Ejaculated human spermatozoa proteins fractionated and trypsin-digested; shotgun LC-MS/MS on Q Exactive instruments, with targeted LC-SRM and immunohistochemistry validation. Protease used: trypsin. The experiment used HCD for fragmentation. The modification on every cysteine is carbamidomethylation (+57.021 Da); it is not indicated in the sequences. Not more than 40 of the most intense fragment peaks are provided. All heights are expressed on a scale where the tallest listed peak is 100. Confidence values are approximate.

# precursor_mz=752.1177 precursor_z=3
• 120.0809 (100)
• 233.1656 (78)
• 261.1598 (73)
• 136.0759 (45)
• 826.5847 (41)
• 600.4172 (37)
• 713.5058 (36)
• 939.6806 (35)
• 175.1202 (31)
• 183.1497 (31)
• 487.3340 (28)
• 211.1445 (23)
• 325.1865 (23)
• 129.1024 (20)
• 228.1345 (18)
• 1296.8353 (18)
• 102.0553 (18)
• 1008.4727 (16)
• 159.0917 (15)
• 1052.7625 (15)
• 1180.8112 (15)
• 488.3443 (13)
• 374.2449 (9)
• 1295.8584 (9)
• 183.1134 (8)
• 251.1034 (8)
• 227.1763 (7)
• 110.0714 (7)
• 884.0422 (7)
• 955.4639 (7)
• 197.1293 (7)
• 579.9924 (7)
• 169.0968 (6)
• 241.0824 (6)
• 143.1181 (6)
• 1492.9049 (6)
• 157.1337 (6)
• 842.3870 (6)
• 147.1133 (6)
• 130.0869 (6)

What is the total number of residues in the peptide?
Length: 20 residues.

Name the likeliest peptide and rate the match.
1) LFLNPINM[+15.9949]DGAILLILAIKR - very high

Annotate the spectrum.
120.0809 -> F immonium, 175.1202 -> y1, 183.1497 -> int(PI-CO), 211.1445 -> int(PI), 227.1763 -> int(IL), 228.1345 -> int(LN), 233.1656 -> a2, 261.1598 -> b2, 325.1865 -> int(LNP), 374.2449 -> b3, 487.3340 -> y4, 600.4172 -> y5, 713.5058 -> y6, 826.5847 -> y7, 884.0422 -> y16 2+, 939.6806 -> y8, 1052.7625 -> y9, 1180.8112 -> y11, 1295.8584 -> y12

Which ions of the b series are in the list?
b2 and b3.

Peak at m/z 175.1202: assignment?
The ion at m/z 175.1202 is y1, corresponding to the last residue (R), charge 1+.